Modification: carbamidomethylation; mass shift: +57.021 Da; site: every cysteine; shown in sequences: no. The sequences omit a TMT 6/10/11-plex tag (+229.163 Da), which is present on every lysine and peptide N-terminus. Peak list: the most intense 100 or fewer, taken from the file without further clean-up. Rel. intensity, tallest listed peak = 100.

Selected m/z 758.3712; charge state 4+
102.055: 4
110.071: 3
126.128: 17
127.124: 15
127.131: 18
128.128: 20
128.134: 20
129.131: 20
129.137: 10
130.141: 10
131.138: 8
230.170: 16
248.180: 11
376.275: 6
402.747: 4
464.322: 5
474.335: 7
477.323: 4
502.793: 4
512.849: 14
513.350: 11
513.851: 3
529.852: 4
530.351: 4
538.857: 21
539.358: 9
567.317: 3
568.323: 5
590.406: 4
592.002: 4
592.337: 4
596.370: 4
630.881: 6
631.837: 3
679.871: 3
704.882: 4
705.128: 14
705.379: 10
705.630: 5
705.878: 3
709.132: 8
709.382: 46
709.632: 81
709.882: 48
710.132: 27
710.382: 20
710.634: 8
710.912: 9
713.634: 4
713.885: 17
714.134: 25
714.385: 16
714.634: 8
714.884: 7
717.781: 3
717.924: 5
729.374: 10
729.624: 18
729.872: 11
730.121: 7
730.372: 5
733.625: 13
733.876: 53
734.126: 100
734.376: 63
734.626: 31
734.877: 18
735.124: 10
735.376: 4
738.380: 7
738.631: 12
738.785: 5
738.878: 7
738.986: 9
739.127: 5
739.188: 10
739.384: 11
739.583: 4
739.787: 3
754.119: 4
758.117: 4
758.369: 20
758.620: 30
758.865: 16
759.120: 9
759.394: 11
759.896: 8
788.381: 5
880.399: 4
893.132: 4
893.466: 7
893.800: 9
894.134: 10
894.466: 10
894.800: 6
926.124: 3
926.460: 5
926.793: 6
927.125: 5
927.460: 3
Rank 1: SKNSQEES[+79.9663]EDS[+79.9663]DEKLTK
ID confidence: almost certain, 98%
Mods: phosphorylation on S8 and phosphorylation on S11 | Chemical formula: C109[13C]16H210N26[15N]4O51P2 | Precursor error: -3.2 ppm | Explained intensity: 44% | Cleavages seen: 7 of 16 | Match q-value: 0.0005 | Source protein: Nuclear casein kinase and cyclin-dependent kinase substrate 1 (nucks1a, Q66I37) | Protein's organism: Danio rerio | Neutral mass: 3029.456 Da
Labelled peaks: [(734.126, "precursor-H3PO4^4+ isotope"), (734.376, "precursor-H3PO4^4+ 2nd isotope"), (733.876, "precursor-H3PO4^4+"), (734.626, "precursor-H3PO4^4+ 3rd isotope"), (758.620, "precursor^4+ isotope"), (538.857, "y5^2+"), (128.128, "reporter ion"), (129.131, "reporter ion"), (128.134, "reporter ion"), (758.369, "precursor^4+"), (127.131, "reporter ion"), (126.128, "reporter ion"), (758.865, "precursor^4+ 2nd isotope"), (230.170, "tag ion"), (127.124, "reporter ion"), (129.137, "reporter ion"), (130.141, "reporter ion"), (539.358, "y5^2+ isotope"), (759.120, "precursor^4+ 3rd isotope"), (131.138, "reporter ion"), (474.335, "y4^2+"), (630.881, "y7-H3PO4^2+"), (376.275, "y1"), (596.370, "y6^2+"), (754.119, "precursor-NH3^4+"), (529.852, "y5-H2O^2+"), (102.055, "immonium E"), (530.351, "y5-H2O^2+ isotope"), (477.323, "y2"), (590.406, "y3"), (679.871, "y7^2+")]

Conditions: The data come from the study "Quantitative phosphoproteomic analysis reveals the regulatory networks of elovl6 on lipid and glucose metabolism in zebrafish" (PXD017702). This sample is of Danio rerio origin. Experimental condition: material: liver; extract: IMAC phosphopeptide enrichment; tmt mix: wild type and elovl6 knockout livers. enzyme=trypsin. How were the spectra acquired? On Q Exactive Plus, using HCD.